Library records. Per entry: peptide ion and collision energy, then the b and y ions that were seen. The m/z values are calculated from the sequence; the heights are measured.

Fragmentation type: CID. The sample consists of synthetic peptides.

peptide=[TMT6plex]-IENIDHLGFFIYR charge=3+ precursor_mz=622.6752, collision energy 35
1167.595=1% (y(9))
1052.568=3% (y(8))
951.510=6% (b(6))
915.509=28% (y(7))
846.453=5% (b(12)^2+)
814.451=55% (b(5))
802.425=100% (y(6))
764.922=7% (b(11)^2+)
745.403=13% (y(5))
708.380=5% (b(10)^2+)
699.424=10% (b(4))
697.864=4% (y(11)^2+)
634.845=7% (b(9)^2+)
598.335=13% (y(4))
586.340=10% (b(3))
584.301=4% (y(9)^2+)
561.311=18% (b(8)^2+)
532.801=41% (b(7)^2+)
526.787=32% (y(8)^2+)
476.258=93% (b(6)^2+)
472.297=5% (b(2))
451.266=4% (y(3))
343.254=2% (b(1))
338.182=2% (y(2))

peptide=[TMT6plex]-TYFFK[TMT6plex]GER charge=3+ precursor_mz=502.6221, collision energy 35
1175.641=1% (y(7))
788.418=1% (b(4))
666.374=100% (b(7)^2+)
641.350=6% (b(3))
601.852=10% (b(6)^2+)
588.324=11% (y(7)^2+)
573.342=31% (b(5)^2+)
506.793=3% (y(6)^2+)
494.281=3% (b(2))
433.258=2% (y(5)^2+)
361.183=1% (y(3))
359.724=1% (y(4)^2+)
331.218=3% (b(1))
175.119=9% (y(1))

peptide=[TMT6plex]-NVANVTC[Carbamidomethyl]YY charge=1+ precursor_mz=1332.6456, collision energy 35
1151.572=100% (b(8))
989.440=6% (y(8))
988.508=67% (b(7))
828.478=54% (b(6))
819.334=1% (y(6))
727.430=87% (b(5))
628.362=65% (b(4))
514.319=26% (b(3))
443.282=18% (b(2))

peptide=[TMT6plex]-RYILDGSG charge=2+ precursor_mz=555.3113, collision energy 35
775.503=1% (b(4))
662.419=1% (b(3))
549.335=2% (b(2))
517.795=5% (b(7)^2+)
474.279=3% (b(6)^2+)
445.768=100% (b(5)^2+)
388.255=3% (b(4)^2+)

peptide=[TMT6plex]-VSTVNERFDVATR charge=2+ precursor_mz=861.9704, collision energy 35
1548.822=12% (b(12))
1394.702=6% (y(12))
1277.669=100% (b(9))
774.915=25% (b(12)^2+)
730.430=12% (b(5))
708.367=12% (y(6))
688.872=12% (b(10)^2+)
639.338=25% (b(9)^2+)
616.387=12% (b(4))
446.272=88% (y(4))

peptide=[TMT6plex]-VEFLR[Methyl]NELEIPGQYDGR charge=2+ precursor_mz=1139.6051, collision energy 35
1949.972=4% (y(16))
1932.043=2% (b(14))
1768.979=3% (b(13))
1640.921=4% (b(12))
1583.899=2% (b(11))
1560.776=1% (y(13))
1486.847=48% (b(10))
1390.660=17% (y(12))
1373.763=100% (b(9))
1276.617=7% (y(11))
1244.720=9% (b(8))
1147.574=20% (y(10))
1131.636=28% (b(7))
1052.549=15% (b(16)^2+)
1034.490=7% (y(9))
1024.039=7% (b(15)^2+)
1002.593=15% (b(6))
975.489=8% (y(16)^2+)
966.525=4% (b(14)^2+)
910.968=46% (y(15)^2+)
905.448=77% (y(8))
888.550=19% (b(5))
884.993=3% (b(13)^2+)
837.434=2% (y(14)^2+)
820.964=1% (b(12)^2+)
792.363=57% (y(7))
780.892=1% (y(13)^2+)
743.927=4% (b(10)^2+)
718.434=9% (b(4))
695.833=4% (y(12)^2+)
695.311=9% (y(6))
687.385=9% (b(9)^2+)
638.289=1% (y(5))
622.864=3% (b(8)^2+)
605.350=10% (b(3))
510.231=2% (y(4))
458.281=10% (b(2))
347.167=1% (y(3))
329.239=2% (b(1))

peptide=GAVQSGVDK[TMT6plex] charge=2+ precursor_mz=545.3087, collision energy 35
961.552=1% (y(7))
862.483=7% (y(6))
734.425=57% (y(5))
714.342=13% (b(8))
647.393=54% (y(4))
599.315=39% (b(7))
590.371=21% (y(3))
500.246=20% (b(6))
491.303=100% (y(2))
481.279=27% (y(7)^2+)
443.225=25% (b(5))
431.745=57% (y(6)^2+)
376.276=33% (y(1))
367.716=3% (y(5)^2+)
356.193=12% (b(4))
228.134=27% (b(3))

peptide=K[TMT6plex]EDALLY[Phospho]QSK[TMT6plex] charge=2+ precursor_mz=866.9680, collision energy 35
1375.671=4% (y(9))
1357.660=4% (b(9))
1270.628=6% (b(8))
1246.628=21% (y(8))
1142.570=8% (b(7))
1131.601=83% (y(7))
1060.564=14% (y(6))
947.480=16% (y(5))
899.540=15% (b(6))
834.396=29% (y(4))
786.456=26% (b(5))
688.339=1% (y(9)^2+)
679.334=1% (b(9)^2+)
673.372=15% (b(4))
635.818=1% (b(8)^2+)
602.335=100% (b(3))
591.366=10% (y(3))
566.304=1% (y(7)^2+)
530.786=2% (y(6)^2+)
487.308=30% (b(2))
474.244=2% (y(5)^2+)
463.308=11% (y(2))
376.276=28% (y(1))

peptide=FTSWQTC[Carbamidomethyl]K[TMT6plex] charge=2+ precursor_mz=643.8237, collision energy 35
1038.524=16% (y(6))
951.492=16% (y(5))
911.372=8% (b(7))
765.413=87% (y(4))
751.341=14% (b(6))
650.293=4% (b(5))
637.354=100% (y(3))
570.289=13% (y(7)^2+)
536.306=84% (y(2))
522.235=13% (b(4))
519.766=61% (y(6)^2+)
476.250=42% (y(5)^2+)
383.210=14% (y(4)^2+)
376.276=53% (y(1))
336.155=2% (b(3))
249.123=5% (b(2))